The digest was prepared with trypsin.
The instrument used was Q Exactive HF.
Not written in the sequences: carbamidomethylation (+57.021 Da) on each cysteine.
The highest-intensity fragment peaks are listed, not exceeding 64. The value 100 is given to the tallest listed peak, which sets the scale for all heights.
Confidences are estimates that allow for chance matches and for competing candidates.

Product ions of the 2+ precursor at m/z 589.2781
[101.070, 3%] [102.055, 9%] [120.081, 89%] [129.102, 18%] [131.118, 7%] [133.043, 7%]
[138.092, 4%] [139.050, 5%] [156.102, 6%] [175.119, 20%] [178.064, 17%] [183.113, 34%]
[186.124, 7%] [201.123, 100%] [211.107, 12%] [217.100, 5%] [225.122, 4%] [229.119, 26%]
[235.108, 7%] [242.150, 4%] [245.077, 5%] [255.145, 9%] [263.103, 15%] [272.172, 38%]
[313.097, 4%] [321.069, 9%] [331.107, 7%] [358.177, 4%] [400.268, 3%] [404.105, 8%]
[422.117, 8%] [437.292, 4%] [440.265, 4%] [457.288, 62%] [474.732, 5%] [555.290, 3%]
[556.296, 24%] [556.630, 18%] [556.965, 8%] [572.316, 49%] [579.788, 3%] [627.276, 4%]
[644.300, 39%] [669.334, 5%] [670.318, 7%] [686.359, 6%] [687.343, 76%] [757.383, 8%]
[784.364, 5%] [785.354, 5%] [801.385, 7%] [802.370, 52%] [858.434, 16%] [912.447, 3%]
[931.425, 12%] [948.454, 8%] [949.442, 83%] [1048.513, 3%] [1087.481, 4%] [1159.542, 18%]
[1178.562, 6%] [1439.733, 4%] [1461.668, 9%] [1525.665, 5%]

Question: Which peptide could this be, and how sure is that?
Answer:
* EVFDN[Deamidated]DGKPR (prob. 99%)

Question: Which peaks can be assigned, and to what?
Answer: a1 102.055; immonium F 120.081; y1 175.119; int(GK) 186.124; a2 201.123; b2-H2O 211.107; b2 229.119; int(FD-CO) 235.108; y2-NH3 255.145; int(FD) 263.103; y2 272.172; b3-H2O 358.177; y3 400.268; y4-NH3 440.265; y4 457.288; y5-NH3 555.290; y5 572.316; y6-H2O 669.334; y6-NH3 670.318; y6 687.343; y7-H2O 784.364; y7 802.370; y8-H2O 931.425; y8 949.442; y9 1048.513

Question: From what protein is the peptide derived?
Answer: Protein phosphatase 3 catalytic subunit alpha (Ppp3ca, P63328), residues 33 to 42.

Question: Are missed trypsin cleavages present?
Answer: It has none.

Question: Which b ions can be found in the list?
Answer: b2.